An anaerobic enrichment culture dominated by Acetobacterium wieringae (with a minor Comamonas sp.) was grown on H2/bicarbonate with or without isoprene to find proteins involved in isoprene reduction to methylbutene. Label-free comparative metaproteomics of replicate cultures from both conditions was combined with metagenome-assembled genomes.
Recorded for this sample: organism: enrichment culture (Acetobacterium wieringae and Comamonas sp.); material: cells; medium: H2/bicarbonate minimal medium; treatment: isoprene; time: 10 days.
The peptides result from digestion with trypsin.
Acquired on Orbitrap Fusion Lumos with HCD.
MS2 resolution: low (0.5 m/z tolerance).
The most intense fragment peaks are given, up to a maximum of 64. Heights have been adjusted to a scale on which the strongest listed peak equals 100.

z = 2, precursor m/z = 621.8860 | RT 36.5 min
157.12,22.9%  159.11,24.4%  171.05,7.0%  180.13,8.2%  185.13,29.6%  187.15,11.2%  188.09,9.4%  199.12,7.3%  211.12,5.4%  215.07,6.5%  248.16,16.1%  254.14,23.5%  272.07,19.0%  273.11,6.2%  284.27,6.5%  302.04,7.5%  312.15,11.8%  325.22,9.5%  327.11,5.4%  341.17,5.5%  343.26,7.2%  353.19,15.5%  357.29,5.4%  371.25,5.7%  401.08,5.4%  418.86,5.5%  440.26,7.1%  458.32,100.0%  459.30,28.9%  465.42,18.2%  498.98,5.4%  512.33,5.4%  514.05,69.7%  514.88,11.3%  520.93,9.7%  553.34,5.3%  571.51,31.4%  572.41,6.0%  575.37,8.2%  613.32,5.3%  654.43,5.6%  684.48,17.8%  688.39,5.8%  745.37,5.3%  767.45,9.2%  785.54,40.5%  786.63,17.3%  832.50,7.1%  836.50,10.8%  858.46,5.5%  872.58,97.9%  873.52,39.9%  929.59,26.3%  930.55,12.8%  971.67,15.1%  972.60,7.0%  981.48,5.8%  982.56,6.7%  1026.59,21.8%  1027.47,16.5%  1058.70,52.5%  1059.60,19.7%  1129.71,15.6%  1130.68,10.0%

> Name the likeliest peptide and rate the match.
#1 LASVSTILPITK (very strong, 99%)

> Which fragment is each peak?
{"a2": 157.12, "b2": 185.13, "y2": 248.16, "b3-H2O": 254.14, "b3": 272.07, "b4-H2O": 353.19, "b4": 371.25, "y4 or b5": 458.32, "y10-H2O(2+)": 520.93, "y5-H2O": 553.34, "y5": 571.51, "y5 13C": 572.41, "b7-H2O": 654.43, "y6": 684.48, "b8-H2O": 767.45, "y7": 785.54, "y7 13C": 786.63, "y8": 872.58, "y8 13C": 873.52, "y9": 971.67, "y9 13C": 972.60, "y10": 1058.70, "y10 13C": 1059.60, "y11": 1129.71, "y11 13C": 1130.68}